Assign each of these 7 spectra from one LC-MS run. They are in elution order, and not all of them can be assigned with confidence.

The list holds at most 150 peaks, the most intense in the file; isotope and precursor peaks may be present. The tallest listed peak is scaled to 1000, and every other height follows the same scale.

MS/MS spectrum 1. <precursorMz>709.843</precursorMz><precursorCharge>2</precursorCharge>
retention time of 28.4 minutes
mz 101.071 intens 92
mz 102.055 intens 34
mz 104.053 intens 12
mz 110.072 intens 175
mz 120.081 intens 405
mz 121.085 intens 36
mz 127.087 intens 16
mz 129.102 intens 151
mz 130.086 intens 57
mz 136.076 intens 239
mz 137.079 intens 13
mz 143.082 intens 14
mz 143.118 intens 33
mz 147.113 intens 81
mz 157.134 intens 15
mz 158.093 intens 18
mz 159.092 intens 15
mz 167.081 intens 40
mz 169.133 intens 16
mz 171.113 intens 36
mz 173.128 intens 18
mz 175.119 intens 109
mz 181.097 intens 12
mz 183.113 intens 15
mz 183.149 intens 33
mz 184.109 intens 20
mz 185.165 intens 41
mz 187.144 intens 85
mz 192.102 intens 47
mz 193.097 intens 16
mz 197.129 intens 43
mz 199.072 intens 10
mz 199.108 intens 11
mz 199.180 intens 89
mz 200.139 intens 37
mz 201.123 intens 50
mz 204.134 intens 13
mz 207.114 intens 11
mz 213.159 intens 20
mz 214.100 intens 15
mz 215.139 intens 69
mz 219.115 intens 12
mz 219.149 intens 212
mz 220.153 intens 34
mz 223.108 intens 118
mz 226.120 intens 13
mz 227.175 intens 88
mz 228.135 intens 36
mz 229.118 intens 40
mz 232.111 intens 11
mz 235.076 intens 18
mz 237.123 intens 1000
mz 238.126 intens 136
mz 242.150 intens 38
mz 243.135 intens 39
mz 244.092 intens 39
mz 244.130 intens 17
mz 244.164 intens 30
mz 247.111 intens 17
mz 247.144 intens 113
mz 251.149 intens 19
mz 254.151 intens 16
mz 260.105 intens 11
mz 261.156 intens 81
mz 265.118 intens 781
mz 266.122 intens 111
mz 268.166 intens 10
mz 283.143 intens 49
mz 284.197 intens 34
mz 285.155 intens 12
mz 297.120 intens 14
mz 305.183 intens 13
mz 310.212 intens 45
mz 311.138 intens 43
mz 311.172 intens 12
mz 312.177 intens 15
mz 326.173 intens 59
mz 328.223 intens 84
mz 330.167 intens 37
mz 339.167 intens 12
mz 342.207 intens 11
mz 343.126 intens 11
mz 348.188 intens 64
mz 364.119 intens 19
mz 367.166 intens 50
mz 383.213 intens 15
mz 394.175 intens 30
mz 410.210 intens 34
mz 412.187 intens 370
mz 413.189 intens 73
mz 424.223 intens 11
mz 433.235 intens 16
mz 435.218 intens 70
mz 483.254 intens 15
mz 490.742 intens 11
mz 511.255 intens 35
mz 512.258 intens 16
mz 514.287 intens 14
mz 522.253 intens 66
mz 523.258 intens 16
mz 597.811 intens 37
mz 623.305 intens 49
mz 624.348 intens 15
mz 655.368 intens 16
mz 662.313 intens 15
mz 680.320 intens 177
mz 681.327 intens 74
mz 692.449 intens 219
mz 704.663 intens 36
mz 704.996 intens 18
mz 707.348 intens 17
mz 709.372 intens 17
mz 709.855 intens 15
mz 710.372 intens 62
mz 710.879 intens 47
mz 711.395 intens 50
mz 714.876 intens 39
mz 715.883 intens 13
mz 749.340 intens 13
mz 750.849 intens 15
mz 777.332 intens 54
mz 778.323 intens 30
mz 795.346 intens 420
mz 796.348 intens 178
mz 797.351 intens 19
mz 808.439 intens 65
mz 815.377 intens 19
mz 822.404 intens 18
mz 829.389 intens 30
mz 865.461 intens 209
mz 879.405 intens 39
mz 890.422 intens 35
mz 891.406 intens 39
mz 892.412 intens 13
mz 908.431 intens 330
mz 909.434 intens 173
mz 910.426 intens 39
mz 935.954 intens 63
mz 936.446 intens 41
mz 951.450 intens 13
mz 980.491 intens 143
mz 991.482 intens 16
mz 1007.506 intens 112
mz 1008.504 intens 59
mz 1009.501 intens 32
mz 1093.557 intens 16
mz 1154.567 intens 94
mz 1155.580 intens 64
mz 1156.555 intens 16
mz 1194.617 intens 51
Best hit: TYFVLN[Deamidated]GTSSSNK [high]
Explained peaks:
120.081 → F immonium
121.085 → F immonium 13C
129.102 → y_1-18
130.086 → y_1-17
136.076 → Y immonium
137.079 → Y immonium 13C
147.113 → y_1
185.165 → internal VL-28
201.123 → internal LN[Deamidated]-28
213.159 → internal VL
219.149 → internal FV-28
220.153 → internal FV-28 13C
229.118 → internal LN[Deamidated]
237.123 → a_2
238.126 → a_2 13C
244.130 → y_2-17
247.111 → b_2-18
247.144 → internal FV
261.156 → y_2
265.118 → b_2
266.122 → b_2 13C
283.143 → internal YF-28
311.138 → internal YF
348.188 → y_3
394.175 → b_3-18
410.210 → internal YFV
412.187 → b_3
413.189 → b_3 13C
435.218 → y_4
511.255 → b_4
512.258 → b_4 13C
522.253 → y_5
523.258 → y_5 13C
623.305 → y_6
662.313 → y_7-18
680.320 → y_7
681.327 → y_7 13C
777.332 → y_8-18
778.323 → y_8-17
795.346 → y_8
796.348 → y_8 13C
797.351 → y_8 13C2
890.422 → y_9-18
891.406 → y_9-17
892.412 → y_9-17 13C
908.431 → y_9
909.434 → y_9 13C
1007.506 → y_10
1008.504 → y_10 13C
1009.501 → y_10 13C2
1154.567 → y_11
1155.580 → y_11 13C

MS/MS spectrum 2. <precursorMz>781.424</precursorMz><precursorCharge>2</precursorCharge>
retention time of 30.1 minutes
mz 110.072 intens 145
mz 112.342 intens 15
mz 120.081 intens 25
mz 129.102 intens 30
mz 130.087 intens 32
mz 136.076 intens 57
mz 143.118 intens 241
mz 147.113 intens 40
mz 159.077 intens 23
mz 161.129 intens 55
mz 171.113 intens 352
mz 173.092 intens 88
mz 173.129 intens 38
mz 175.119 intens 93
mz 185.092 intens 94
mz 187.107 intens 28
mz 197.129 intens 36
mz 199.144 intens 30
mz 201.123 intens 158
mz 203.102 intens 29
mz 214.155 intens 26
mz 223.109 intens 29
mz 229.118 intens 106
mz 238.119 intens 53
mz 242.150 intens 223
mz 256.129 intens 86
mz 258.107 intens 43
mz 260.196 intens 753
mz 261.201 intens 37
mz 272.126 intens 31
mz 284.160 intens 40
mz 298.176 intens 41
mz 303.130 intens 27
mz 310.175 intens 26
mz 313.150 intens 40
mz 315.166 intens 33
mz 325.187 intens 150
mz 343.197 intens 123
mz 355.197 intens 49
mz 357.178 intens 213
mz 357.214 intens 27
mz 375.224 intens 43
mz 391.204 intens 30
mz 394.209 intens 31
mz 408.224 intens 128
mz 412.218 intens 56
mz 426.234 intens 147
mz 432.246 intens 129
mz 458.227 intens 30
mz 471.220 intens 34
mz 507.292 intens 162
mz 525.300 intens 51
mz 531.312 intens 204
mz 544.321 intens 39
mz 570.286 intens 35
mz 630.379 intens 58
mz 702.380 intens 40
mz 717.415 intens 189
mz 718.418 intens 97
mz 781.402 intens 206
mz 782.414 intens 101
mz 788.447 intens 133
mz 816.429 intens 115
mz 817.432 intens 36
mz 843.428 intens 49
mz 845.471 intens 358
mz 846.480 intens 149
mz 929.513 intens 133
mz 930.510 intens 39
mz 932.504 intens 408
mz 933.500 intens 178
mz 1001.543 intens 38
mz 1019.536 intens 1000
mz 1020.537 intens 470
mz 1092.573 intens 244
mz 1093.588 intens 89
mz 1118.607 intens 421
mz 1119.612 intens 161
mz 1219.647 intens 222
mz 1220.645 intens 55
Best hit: unidentified

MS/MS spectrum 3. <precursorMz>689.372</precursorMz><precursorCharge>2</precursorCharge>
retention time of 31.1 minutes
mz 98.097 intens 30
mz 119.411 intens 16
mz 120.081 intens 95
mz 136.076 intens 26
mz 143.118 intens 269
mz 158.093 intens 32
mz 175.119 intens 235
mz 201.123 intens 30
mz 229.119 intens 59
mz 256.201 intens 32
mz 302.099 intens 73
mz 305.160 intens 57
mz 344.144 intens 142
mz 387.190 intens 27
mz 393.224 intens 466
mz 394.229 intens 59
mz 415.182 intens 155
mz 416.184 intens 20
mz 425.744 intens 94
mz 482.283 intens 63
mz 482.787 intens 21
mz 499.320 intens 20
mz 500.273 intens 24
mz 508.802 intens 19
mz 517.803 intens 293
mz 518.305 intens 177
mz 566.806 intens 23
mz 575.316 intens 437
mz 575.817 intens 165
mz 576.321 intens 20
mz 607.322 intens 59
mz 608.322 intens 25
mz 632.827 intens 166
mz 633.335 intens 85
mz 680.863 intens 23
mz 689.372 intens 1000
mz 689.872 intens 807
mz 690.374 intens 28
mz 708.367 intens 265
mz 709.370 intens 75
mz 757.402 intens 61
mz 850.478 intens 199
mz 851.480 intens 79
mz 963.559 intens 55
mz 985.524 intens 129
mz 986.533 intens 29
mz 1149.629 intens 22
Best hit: IDDALK[Methyl]TVDAFR [fairly high]
Explained peaks:
120.081 → F immonium
158.093 → y_1-17
175.119 → y_1
201.123 → a_2
229.119 → b_2
256.201 → internal LK[Methyl]
302.099 → internal DDA
305.160 → y_2-17
344.144 → b_3
387.190 → a_4
393.224 → y_3
394.229 → y_3 13C
415.182 → b_4
416.184 → b_4 13C
425.744 → y_7^2
482.283 → y_8^2
482.787 → y_8^2 13C
508.802 → y_9-18^2
517.803 → y_9^2
518.305 → y_9^2 13C
566.806 → y_10-17^2
575.316 → y_10^2
575.817 → y_10^2 13C
576.321 → y_10^2 13C2
607.322 → y_5
608.322 → y_5 13C
632.827 → y_11^2
680.863 → parent-17^2
689.372 → parent^2
689.872 → parent^2 13C
690.374 → parent^2 13C2
708.367 → y_6
709.370 → y_6 13C
850.478 → y_7
851.480 → y_7 13C
963.559 → y_8
985.524 → b_9
986.533 → b_9 13C
1149.629 → y_10

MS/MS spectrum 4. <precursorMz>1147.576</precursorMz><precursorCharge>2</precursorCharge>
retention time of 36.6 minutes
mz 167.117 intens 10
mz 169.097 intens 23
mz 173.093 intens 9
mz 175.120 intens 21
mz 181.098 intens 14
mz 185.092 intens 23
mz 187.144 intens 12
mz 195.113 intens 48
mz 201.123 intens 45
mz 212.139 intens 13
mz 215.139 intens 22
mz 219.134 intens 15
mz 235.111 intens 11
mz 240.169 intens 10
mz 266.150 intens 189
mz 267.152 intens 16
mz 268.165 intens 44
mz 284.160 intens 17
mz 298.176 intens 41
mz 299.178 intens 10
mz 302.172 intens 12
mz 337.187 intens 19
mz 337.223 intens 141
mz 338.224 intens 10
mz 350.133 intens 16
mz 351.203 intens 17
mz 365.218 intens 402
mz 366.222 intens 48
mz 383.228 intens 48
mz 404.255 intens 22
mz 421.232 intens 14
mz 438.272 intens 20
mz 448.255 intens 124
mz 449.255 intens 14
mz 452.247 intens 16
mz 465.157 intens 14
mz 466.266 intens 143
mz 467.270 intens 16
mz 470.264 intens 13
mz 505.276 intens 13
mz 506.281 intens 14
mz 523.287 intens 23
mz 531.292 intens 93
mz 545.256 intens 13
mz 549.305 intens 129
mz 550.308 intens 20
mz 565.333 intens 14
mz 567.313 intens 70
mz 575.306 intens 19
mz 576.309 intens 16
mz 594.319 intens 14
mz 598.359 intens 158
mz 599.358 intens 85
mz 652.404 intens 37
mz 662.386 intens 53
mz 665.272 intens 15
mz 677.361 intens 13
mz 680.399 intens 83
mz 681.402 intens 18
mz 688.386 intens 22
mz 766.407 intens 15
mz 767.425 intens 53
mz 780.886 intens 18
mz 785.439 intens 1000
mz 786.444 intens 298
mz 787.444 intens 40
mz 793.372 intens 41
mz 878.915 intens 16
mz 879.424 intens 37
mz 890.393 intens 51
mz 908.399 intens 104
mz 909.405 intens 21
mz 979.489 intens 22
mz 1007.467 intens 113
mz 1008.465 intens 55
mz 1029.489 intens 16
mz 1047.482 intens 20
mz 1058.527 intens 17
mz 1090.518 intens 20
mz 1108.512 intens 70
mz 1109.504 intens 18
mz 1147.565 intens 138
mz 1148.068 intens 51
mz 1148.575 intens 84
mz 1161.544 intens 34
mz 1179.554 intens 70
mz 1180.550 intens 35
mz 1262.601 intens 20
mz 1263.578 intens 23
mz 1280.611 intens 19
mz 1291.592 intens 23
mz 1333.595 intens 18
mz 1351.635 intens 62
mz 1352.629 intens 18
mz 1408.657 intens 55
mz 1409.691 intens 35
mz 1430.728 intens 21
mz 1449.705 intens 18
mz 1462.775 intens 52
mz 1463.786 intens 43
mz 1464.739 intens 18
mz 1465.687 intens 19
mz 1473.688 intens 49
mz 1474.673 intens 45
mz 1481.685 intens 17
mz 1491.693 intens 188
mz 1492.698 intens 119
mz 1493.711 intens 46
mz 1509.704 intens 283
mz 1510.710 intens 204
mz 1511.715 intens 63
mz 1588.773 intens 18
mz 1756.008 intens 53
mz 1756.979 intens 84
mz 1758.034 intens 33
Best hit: ISFDSDKDVTATAGTPPAVTTLS [high]
Explained peaks:
167.117 → internal PP-28
169.097 → internal PA
173.093 → internal TA
187.144 → internal TL-28
195.113 → internal PP
201.123 → b_2
215.139 → internal TL
219.134 → y_2
266.150 → internal PPA
267.152 → internal PPA 13C
268.165 → internal PAV
302.172 → y_3-18
350.133 → internal SFD
365.218 → internal PPAV
366.222 → internal PPAV 13C
421.232 → y_4
466.266 → internal PPAVT
467.270 → internal PPAVT 13C
470.264 → internal PAVTT
567.313 → internal PPAVTT
665.272 → b_6
688.386 → y_7
767.425 → y_8-18
785.439 → y_8
786.444 → y_8 13C
787.444 → y_8 13C2
793.372 → b_7
878.915 → b_18-18^2
890.393 → b_8-18
908.399 → b_8
909.405 → b_8 13C
1007.467 → b_9
1008.465 → b_9 13C
1108.512 → b_10
1147.565 → parent^2
1148.068 → parent^2 13C
1148.575 → parent^2 13C2
1161.544 → b_11-18
1179.554 → b_11
1180.550 → b_11 13C
1263.578 → b_12-17
1351.635 → b_13
1352.629 → b_13 13C
1408.657 → b_14
1491.693 → b_15-18
1492.698 → b_15-18 13C
1493.711 → b_15-18 13C2
1509.704 → b_15
1510.710 → b_15 13C
1511.715 → b_15 13C2

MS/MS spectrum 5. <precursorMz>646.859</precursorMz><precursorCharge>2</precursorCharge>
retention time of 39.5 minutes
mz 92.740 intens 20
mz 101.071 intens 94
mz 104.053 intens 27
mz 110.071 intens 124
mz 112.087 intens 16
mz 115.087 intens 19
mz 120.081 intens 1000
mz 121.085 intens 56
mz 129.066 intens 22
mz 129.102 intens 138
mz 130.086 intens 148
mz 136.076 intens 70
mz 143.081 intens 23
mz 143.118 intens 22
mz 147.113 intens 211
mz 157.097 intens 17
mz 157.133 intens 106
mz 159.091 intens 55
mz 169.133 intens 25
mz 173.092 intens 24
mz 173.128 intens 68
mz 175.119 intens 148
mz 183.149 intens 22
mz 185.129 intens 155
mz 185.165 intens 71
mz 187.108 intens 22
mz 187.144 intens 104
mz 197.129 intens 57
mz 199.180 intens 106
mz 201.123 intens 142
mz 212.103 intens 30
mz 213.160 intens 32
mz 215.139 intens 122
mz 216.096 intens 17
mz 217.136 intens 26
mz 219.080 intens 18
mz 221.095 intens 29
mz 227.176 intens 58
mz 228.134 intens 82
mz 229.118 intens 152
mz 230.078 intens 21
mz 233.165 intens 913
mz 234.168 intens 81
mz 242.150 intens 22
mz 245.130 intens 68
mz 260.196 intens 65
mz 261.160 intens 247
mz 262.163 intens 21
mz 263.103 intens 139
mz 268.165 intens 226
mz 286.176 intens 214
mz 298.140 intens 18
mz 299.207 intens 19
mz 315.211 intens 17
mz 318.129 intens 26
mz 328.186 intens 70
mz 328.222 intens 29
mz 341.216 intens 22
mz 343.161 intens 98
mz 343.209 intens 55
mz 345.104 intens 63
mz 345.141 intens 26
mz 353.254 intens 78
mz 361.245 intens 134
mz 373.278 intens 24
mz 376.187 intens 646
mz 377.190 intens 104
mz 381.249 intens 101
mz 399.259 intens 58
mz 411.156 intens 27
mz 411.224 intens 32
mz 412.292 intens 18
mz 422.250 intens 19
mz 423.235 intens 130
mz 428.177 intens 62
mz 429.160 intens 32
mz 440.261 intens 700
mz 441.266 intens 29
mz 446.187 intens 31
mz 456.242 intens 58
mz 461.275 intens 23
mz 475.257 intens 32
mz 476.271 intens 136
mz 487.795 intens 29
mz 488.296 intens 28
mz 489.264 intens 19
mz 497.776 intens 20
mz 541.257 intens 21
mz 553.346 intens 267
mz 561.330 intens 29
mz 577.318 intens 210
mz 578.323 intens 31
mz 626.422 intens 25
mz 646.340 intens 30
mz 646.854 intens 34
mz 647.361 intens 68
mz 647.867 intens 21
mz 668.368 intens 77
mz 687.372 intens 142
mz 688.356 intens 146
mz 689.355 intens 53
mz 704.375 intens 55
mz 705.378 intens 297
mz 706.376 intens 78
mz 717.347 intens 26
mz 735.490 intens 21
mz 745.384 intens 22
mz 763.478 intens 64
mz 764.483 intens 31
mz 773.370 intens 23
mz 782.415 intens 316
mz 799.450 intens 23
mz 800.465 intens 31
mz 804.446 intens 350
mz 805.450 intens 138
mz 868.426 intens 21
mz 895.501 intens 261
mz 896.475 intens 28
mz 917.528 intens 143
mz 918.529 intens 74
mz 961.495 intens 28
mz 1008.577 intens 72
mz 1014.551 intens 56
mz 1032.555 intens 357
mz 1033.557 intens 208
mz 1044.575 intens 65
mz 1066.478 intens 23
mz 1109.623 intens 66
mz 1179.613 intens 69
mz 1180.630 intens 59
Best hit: LFDLVQTDTIK [high]
Explained peaks:
101.071 → Q immonium
120.081 → F immonium
121.085 → F immonium 13C
129.102 → y_1-18
130.086 → y_1-17
147.113 → y_1
185.165 → internal LV-28
187.144 → internal TI-28
197.129 → internal TI-18
201.123 → internal DL-28
213.160 → internal LV
215.139 → internal TI
228.134 → internal VQ
229.118 → internal DL
233.165 → a_2
234.168 → a_2 13C
260.196 → y_2
261.160 → b_2
262.163 → b_2 13C
263.103 → internal FD
318.129 → internal TDT
328.186 → internal DLV
341.216 → internal LVQ
345.141 → internal QTD
361.245 → y_3
376.187 → b_3
377.190 → b_3 13C
446.187 → internal QTDT
456.242 → internal DLVQ
475.257 → internal FDLV
476.271 → y_4
577.318 → y_5
578.323 → y_5 13C
646.854 → parent^2
687.372 → y_6-18
688.356 → y_6-17
689.355 → y_6-17 13C
705.378 → y_6
706.376 → y_6 13C
804.446 → y_7
805.450 → y_7 13C
917.528 → y_8
918.529 → y_8 13C
1014.551 → y_9-18
1032.555 → y_9
1033.557 → y_9 13C

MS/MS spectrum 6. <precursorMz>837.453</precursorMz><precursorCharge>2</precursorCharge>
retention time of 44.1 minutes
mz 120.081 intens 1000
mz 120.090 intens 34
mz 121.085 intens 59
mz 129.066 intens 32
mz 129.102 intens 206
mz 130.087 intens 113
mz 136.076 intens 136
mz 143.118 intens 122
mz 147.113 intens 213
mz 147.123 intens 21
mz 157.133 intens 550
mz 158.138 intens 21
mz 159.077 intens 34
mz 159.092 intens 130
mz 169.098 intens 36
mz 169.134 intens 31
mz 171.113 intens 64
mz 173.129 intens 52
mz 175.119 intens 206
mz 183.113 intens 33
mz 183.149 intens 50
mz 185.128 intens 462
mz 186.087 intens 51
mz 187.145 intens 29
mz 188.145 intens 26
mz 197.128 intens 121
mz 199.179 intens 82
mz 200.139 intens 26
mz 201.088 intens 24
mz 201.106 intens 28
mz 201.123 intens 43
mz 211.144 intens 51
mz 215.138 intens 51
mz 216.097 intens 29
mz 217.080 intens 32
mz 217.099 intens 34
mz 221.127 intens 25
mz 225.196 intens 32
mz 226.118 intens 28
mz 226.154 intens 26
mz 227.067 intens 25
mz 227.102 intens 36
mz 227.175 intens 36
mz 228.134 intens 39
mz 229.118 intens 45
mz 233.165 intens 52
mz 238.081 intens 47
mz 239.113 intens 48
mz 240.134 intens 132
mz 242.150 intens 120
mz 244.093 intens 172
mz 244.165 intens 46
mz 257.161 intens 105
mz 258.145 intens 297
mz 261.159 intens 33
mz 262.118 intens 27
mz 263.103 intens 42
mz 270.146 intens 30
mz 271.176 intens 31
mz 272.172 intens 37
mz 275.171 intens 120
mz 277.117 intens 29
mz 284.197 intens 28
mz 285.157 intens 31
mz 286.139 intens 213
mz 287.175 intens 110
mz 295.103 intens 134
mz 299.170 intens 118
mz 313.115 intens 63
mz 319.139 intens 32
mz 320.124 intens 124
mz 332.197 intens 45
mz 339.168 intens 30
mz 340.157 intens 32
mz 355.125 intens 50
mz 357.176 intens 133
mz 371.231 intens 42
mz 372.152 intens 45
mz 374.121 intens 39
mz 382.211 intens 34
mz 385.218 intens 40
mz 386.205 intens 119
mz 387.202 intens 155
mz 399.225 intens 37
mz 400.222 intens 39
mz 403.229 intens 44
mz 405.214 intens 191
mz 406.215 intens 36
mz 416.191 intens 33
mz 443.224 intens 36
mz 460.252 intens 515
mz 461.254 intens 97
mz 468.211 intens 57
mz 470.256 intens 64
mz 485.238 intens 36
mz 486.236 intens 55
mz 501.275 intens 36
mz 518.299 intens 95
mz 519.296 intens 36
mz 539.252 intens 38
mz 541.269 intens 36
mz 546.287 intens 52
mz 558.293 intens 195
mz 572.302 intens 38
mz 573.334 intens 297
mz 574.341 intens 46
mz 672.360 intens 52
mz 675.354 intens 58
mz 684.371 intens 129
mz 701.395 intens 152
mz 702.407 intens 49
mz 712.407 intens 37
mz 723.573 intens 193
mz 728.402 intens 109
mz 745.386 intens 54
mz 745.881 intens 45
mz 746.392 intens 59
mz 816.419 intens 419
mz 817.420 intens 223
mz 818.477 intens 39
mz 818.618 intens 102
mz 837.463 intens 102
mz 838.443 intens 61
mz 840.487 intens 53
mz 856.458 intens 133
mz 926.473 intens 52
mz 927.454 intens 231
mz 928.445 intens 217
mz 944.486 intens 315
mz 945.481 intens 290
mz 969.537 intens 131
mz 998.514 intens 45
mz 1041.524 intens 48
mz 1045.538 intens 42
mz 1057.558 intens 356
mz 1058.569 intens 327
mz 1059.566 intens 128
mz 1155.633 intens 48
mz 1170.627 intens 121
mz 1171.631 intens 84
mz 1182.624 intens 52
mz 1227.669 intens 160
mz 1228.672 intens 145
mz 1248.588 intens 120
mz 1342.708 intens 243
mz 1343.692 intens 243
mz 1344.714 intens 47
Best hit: ALFN[Deamidated]GLLQDQLGQQK [fairly high]
Taxon: Salmonella enterica
Explained peaks:
120.081 → F immonium
121.085 → F immonium 13C
129.102 → y_1-18
130.087 → y_1-17
143.118 → internal GL-28
147.113 → y_1
157.133 → a_2
158.138 → a_2 13C
171.113 → internal GL
185.128 → b_2
186.087 → internal GQ
199.179 → internal LL-28
216.097 → internal QD-28
227.175 → internal LL
233.165 → internal LF-28
242.150 → internal LQ
244.093 → internal QD
257.161 → y_2-18
258.145 → y_2-17
261.159 → internal LF
263.103 → internal FN[Deamidated]
275.171 → y_2
284.197 → internal GLL
286.139 → internal N[Deamidated]GL
299.170 → internal QLG
320.124 → internal FN[Deamidated]G
332.197 → b_3
357.176 → internal LQD
372.152 → internal QDQ
385.218 → y_3-18
386.205 → y_3-17
399.225 → internal N[Deamidated]GLL
403.229 → y_3
443.224 → y_4-17
460.252 → y_4
461.254 → y_4 13C
485.238 → internal LQDQ
486.236 → b_5-18
573.334 → y_5
574.341 → y_5 13C
684.371 → y_6-17
701.395 → y_6
712.407 → b_7-18
745.386 → y_13^2
745.881 → y_13^2 13C
816.419 → y_7
817.420 → y_7 13C
926.473 → y_8-18
927.454 → y_8-17
944.486 → y_8
945.481 → y_8 13C
1057.558 → y_9
1058.569 → y_9 13C
1059.566 → y_9 13C2
1227.669 → y_11
1228.672 → y_11 13C
1342.708 → y_12

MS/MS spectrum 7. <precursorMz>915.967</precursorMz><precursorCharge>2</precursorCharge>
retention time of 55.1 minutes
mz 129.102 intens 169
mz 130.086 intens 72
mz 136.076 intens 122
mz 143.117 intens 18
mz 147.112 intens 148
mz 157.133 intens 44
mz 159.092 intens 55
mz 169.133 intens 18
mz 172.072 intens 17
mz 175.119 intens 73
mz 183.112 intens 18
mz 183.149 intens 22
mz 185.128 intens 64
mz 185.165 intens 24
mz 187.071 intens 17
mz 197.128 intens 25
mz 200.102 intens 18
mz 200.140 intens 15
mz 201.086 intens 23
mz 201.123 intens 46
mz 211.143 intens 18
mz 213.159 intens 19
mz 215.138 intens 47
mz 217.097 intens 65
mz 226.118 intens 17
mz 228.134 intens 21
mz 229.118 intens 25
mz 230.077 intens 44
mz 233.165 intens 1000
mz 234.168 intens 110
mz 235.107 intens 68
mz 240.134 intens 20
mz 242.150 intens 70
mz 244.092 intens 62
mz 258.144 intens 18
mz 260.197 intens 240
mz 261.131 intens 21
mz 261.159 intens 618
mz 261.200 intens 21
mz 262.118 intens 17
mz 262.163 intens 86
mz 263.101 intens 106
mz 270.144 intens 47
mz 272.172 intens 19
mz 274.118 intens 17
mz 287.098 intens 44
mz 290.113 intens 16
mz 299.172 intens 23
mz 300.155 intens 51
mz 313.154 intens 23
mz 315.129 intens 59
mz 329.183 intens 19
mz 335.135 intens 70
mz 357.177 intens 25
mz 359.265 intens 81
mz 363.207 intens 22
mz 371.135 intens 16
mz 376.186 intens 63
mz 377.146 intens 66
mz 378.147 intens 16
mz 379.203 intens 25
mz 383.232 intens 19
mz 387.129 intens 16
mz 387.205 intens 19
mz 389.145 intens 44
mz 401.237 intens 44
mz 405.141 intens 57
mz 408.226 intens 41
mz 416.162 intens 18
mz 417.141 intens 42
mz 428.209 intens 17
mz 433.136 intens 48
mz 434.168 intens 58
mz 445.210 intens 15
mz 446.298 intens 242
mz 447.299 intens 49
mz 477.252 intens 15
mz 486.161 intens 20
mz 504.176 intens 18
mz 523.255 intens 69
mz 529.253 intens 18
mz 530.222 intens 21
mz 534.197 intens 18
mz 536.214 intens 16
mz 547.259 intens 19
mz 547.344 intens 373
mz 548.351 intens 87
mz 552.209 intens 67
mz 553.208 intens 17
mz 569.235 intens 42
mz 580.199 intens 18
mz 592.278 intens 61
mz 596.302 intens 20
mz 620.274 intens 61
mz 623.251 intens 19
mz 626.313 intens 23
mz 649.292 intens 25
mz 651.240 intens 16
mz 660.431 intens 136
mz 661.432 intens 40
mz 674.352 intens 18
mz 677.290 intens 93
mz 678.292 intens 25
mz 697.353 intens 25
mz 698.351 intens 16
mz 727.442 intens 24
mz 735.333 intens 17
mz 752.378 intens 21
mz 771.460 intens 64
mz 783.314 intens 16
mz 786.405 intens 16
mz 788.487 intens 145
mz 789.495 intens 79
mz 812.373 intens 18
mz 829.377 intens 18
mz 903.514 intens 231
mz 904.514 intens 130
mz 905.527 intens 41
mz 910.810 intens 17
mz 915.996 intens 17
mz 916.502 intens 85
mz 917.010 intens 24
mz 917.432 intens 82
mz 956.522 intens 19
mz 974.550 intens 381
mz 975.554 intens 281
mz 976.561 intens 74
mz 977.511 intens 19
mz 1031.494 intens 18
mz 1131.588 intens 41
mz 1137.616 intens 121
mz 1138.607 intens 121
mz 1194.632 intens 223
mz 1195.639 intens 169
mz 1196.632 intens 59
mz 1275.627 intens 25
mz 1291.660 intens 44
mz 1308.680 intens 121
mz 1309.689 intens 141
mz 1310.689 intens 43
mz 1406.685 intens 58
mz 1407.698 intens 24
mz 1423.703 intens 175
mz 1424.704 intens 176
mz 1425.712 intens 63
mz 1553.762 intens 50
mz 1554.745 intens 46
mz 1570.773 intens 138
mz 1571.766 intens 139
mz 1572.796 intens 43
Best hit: FLFN[Deamidated]NGYADQITSVLK [high]
Explained peaks:
129.102 → y_1-18
130.086 → y_1-17
136.076 → Y immonium
147.112 → y_1
172.072 → internal NG
185.165 → internal VL-28
187.071 → internal AD
197.128 → internal IT-18
213.159 → internal VL
215.138 → internal IT
230.077 → internal N[Deamidated]N
233.165 → a_2
234.168 → a_2 13C
235.107 → internal YA
242.150 → internal QI
244.092 → internal DQ
260.197 → y_2
261.159 → b_2
261.200 → y_2 13C
262.163 → b_2 13C
263.101 → internal FN[Deamidated]
287.098 → internal N[Deamidated]NG
315.129 → internal ADQ
335.135 → internal NGY
357.177 → internal DQI
359.265 → y_3
376.186 → internal LFN[Deamidated]
377.146 → internal FN[Deamidated]N
378.147 → internal FN[Deamidated]N 13C
401.237 → internal ITSV
408.226 → b_3
434.168 → internal FN[Deamidated]NG
446.298 → y_4
447.299 → y_4 13C
523.255 → b_4
547.344 → y_5
548.351 → y_5 13C
620.274 → b_5-17
660.431 → y_6
661.432 → y_6 13C
677.290 → b_6-17
678.292 → b_6-17 13C
771.460 → y_7-17
788.487 → y_7
789.495 → y_7 13C
903.514 → y_8
904.514 → y_8 13C
974.550 → y_9
975.554 → y_9 13C
976.561 → y_9 13C2
1137.616 → y_10
1194.632 → y_11
1195.639 → y_11 13C
1196.632 → y_11 13C2
1291.660 → y_12-17
1308.680 → y_12
1309.689 → y_12 13C
1310.689 → y_12 13C2
1406.685 → y_13-17
1407.698 → y_13-17 13C
1423.703 → y_13
1424.704 → y_13 13C
1425.712 → y_13 13C2
1570.773 → y_14
1571.766 → y_14 13C

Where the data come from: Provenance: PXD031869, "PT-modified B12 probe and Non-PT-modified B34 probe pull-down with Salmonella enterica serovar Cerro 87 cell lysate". Species of origin: Salmonella enterica subsp. enterica serovar Cerro. Pull-down of proteins from Salmonella enterica serovar Cerro 87 lysate using biotinylated DNA probes with or without phosphorothioate (PT) modification. The design compares proteins bound to the PT-modified probe (B12) with those bound to the non-PT probe (B34), which has the same sequence. Recorded for this sample: strain: Cerro 87; material: cell lysate pull-down; medium: LB; treatment: PT-modified DNA probe B12 pull-down. The digestion used trypsin. Acquisition was done on Q Exactive.